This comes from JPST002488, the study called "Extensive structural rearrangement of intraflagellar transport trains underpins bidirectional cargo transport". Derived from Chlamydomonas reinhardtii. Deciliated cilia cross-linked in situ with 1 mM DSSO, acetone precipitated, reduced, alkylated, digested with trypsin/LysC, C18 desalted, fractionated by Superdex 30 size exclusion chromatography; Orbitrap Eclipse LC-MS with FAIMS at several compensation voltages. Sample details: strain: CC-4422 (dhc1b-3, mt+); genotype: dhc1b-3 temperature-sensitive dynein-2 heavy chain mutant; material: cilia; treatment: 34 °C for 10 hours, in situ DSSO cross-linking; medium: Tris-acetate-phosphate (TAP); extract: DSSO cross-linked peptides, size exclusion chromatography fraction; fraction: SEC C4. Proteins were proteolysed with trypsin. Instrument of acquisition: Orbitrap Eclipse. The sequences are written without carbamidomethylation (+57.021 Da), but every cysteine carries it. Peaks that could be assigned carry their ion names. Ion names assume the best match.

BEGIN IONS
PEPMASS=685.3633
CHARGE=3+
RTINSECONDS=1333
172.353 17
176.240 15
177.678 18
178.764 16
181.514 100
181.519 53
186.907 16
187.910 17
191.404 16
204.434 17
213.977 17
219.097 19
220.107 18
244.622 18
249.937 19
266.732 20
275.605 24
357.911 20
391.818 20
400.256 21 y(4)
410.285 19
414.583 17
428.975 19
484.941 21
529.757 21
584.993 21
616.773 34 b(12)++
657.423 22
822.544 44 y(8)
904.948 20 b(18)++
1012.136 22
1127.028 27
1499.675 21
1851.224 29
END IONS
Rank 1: DGKTDDGKGDDKPVILPGVK
How sure: possible, 60%